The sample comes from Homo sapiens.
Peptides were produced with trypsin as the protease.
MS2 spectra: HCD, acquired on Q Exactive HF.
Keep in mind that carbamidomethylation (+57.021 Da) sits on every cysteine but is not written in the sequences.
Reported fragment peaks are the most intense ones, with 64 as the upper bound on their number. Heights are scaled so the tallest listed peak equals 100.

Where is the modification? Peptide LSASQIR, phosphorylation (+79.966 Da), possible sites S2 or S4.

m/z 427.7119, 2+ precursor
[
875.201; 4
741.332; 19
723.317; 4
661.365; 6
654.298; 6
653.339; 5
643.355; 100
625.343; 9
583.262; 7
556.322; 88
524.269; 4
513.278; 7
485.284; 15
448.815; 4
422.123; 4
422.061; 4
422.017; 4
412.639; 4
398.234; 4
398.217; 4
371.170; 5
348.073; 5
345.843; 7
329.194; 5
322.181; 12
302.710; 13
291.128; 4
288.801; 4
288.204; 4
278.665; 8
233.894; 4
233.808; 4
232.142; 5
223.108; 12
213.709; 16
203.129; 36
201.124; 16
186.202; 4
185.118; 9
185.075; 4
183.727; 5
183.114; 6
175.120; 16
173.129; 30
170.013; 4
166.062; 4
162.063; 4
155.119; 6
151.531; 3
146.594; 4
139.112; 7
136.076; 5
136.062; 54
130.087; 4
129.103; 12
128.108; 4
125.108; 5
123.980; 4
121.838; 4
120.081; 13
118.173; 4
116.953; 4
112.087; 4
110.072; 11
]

LSAS(ph)QIR, with S4 as the site. There is a fit between b2 at 201.124, y4 at 583.262 and y5 at 654.298 and S4, and none between b2 at 201.124, y4 at 583.262 and y5 at 654.298 and S2.

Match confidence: 0.99
Assigned peaks:
* 175.120 = y1
* 288.204 = y2
* 583.262 = y4
* 654.298 = y5
* 741.332 = y6
* 371.170 = y6++
* 201.124 = b2
* 485.284 = y4-H3PO4
* 556.322 = y5-H3PO4
* 278.665 = y5-H3PO4++
* 643.355 = y6-H3PO4
* 723.317 = y6-H2O
* 322.181 = y6-H3PO4++
* 183.114 = b2-H2O
* 173.129 = a2
* 112.087 = imm. R-NH3